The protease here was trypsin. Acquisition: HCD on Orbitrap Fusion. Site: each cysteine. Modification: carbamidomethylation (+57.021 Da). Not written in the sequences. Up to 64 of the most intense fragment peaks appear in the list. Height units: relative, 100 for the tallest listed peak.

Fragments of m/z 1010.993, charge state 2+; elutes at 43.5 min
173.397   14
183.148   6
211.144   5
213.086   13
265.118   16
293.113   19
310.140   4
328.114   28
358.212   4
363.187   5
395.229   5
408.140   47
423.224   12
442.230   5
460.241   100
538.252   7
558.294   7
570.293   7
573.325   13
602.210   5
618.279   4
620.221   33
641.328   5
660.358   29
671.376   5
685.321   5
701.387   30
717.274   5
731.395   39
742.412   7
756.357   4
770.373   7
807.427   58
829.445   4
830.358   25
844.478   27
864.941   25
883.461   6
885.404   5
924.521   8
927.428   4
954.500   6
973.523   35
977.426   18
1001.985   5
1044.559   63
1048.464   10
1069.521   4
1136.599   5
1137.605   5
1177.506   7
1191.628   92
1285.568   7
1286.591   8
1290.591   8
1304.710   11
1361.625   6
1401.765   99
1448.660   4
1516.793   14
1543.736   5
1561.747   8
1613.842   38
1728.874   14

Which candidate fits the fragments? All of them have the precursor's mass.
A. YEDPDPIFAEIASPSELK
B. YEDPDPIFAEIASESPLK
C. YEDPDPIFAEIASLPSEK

C
Totals of matched b and y ions: 26 for A, 26 for B and 29 for C.

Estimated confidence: 99%
Labelled peaks:
363.187 y3 +SEK
460.241 y4 +P
573.325 y5 +L
660.358 y6 +S
731.395 y7 +A
844.478 y8 +I
973.523 y9 +E
1044.559 y10 +A
1191.628 y11 +F
1304.710 y12 +I
1401.765 y13 +P
701.387 y13++
1516.793 y14 +D
1613.842 y15 +P
807.427 y15++
1728.874 y16 +D
864.941 y16++
293.113 b2 +YE
408.140 b3 +D
620.221 b5 +PD
717.274 b6 +P
830.358 b7 +I
977.426 b8 +F
1048.464 b9 +A
1177.506 b10 +E
1290.591 b11 +I
1361.625 b12 +A
1448.660 b13 +S
1561.747 b14 +L
442.230 y4-H2O
602.210 b5-H2O
1543.736 b14-H2O
265.118 a2
1001.985 p-H2O++
183.148 PI-CO internal
211.144 PI internal
213.086 DP internal
310.140 PDP internal
328.114 DPD internal
358.212 PIF internal
423.224 PDPI internal
558.294 PIFAE internal
570.293 PDPIF internal
641.328 PDPIFA internal
671.376 PIFAEI internal